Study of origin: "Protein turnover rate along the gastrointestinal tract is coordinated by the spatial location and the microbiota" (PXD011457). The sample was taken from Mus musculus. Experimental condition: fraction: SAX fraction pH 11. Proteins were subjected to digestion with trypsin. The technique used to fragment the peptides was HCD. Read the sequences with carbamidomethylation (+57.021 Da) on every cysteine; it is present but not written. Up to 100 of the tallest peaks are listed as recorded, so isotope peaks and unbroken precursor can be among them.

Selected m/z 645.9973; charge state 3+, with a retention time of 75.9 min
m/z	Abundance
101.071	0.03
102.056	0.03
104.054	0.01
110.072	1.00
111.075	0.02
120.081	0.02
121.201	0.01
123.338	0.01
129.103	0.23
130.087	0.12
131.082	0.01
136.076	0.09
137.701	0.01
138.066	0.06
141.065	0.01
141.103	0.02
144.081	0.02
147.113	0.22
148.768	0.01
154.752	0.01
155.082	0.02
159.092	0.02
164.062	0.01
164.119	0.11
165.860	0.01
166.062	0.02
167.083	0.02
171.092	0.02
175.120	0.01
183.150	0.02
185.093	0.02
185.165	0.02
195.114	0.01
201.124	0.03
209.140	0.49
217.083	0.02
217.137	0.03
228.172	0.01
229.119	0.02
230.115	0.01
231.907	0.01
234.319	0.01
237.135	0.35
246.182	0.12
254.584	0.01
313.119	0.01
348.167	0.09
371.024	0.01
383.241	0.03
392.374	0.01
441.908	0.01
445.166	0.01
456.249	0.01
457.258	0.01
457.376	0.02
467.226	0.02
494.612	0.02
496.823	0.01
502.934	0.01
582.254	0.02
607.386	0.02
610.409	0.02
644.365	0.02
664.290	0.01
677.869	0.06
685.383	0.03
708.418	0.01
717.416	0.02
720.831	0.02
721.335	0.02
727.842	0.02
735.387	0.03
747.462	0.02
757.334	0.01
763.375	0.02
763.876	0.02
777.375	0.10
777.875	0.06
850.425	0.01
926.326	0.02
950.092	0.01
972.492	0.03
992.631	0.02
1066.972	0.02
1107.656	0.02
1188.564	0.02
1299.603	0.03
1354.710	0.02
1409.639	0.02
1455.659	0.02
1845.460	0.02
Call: HVETN(deam)SCDVQRLLHVK (firm)
Mods: deamidation on N5
Mass error: +3.5 ppm
Share of listed intensity explained: 72%
Backbone bonds with an ion: 9 of 15
Species: Mus musculus
Order not shown by the fragments: H1-V2, E3-T4, S6-D8, V9-R11
Matched peaks:
m/z 101.071: Imm-Q
m/z 102.056: Imm-E
m/z 110.072: Imm-H
m/z 111.075: Imm-H M+1
m/z 129.103: y1-H2O
m/z 130.087: y1-NH3
m/z 147.113: y1
m/z 201.124: internal VE-CO
m/z 209.140: a2
m/z 217.083: internal TN(deam)
m/z 228.172: y2-H2O
m/z 229.119: internal VE
m/z 237.135: b2
m/z 246.182: y2
m/z 348.167: b3-H2O
m/z 383.241: y3
m/z 467.226: b4
m/z 496.823: y8++
m/z 582.254: b5
m/z 664.290: b11++
m/z 677.869: y11++
m/z 720.831: b12++
m/z 721.335: b12++ M+1
m/z 735.387: y12++
m/z 777.375: b13++
m/z 777.875: b13++ M+1
m/z 850.425: y14++
m/z 926.326: b8-H2O
m/z 992.631: y8